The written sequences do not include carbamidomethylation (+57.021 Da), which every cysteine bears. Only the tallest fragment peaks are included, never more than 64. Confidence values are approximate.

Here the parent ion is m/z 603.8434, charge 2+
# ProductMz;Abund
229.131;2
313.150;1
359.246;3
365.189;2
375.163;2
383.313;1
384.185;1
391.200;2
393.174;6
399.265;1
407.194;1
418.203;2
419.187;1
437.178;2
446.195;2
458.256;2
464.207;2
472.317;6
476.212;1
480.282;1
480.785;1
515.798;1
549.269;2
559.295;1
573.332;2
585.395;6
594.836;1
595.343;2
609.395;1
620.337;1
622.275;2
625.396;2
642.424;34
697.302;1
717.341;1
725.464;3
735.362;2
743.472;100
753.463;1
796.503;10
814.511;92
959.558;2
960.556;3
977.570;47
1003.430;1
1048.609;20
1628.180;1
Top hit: TGFSAQVGKRR
Chance of being right: 35%
What each peak is: b(4)-H2O = 375.163, b(4) = 393.174, b(5)-H2O = 446.195, b(5) = 464.207, y(9)-H2O++ = 515.798, precursor-H2O++ = 594.836, precursor-H2O++ 13C = 595.343, y(6) = 743.472, y(7) = 814.511, y(9) = 1048.609

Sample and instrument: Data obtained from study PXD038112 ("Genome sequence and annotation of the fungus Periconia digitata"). Material from Periconia digitata was analysed. Sample conditions: strain: Y3 (CNCM I-4278); material: mycelium. The proteins underwent trypsin digestion. Data acquired on timsTOF Pro.